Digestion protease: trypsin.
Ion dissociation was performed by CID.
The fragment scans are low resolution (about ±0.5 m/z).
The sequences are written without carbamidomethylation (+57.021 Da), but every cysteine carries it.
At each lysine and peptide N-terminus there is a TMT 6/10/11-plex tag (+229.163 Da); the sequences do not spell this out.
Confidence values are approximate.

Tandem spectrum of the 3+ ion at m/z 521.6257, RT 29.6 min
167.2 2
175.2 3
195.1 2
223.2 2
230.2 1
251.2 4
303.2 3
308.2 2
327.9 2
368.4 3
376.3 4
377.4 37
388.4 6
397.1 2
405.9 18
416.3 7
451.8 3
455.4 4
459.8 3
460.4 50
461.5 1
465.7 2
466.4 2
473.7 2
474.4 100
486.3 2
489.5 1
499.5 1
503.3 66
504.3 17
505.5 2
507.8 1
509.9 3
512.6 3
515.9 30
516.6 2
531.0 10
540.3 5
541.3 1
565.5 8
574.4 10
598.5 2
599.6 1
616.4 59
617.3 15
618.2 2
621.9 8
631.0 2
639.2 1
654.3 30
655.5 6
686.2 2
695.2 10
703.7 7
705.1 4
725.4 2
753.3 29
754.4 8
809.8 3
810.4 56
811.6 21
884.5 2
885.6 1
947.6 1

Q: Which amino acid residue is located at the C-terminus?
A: The residue is arginine (R).

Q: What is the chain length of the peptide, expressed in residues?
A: 11 amino acid residues.

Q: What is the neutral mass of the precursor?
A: Multiplying (m/z − 1.00728) by 3 gives a neutral mass of 1561.855 Da.

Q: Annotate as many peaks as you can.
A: {"y1": 175.2, "y2": 303.2, "y3": 416.3, "y4": 503.3, "y5": 616.4, "y8 2+": 455.4, "b2": 540.3, "b3": 654.3, "b6 2+": 474.4, "b7 2+": 531.0, "b8 2+": 574.4, "b10 2+": 695.2, "b9-H2O 2+": 621.9, "y7 2+ or b5 2+": 405.9, "y6 or b4": 753.3, "y7 or b5": 810.4, "precursor-H2O 3+": 515.9, "y4 isotope": 504.3, "b2 isotope": 541.3, "y5 isotope": 617.3, "b3 isotope": 655.5}

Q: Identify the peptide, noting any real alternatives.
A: FYNVGHLSIQR (near certain)